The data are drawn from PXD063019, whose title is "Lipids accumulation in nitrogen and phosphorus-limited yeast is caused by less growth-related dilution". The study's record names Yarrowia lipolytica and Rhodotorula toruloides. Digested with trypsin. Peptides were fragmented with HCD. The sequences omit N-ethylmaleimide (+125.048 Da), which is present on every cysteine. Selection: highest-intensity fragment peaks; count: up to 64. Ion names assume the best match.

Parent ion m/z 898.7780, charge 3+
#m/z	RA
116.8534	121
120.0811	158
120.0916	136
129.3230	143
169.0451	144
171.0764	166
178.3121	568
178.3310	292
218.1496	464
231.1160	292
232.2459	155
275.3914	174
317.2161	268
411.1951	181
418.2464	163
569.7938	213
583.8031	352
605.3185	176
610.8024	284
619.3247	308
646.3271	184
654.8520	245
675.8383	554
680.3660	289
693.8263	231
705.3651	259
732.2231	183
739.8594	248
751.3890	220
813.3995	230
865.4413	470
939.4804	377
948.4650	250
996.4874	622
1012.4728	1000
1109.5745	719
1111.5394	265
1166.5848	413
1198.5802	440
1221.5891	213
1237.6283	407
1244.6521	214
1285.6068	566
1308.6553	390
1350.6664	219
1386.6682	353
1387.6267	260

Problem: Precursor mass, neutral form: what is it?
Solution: 2693.312 Da; that is (m/z − 1.00728) times 3.

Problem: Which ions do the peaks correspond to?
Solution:
- y2, 218.1496
- y3, 317.2161
- y6, 680.3660
- y7, 751.3890
- y8, 865.4413
- y9, 1012.4728
- y10, 1111.5394
- y11, 1198.5802
- y12, 1285.6068
- y13, 1386.6682
- y13(2+), 693.8263
- b2, 231.1160
- b9, 996.4874
- b10, 1109.5745
- b11, 1166.5848
- b11(2+), 583.8031
- b12, 1237.6283
- b12(2+), 619.3247
- b13, 1308.6553
- b13(2+), 654.8520
- b14(2+), 705.3651
- y19-18(2+), 948.4650
- b12-17(2+), 610.8024
- b13-17(2+), 646.3271

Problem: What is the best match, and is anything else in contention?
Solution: MVVLSHNTNIGAATSSVM(+15.99)NAEYAVAK
Estimated confidence: 99%
Close rivals: none close

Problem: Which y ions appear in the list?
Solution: y2, y3, y6, y7, y8, y9, y10, y11, y12 and y13.

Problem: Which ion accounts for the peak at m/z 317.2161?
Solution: m/z 317.2161 is identified as y3, representing the last 3 residues (VAK), charge 1+.

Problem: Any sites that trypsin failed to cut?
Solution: Count: 0.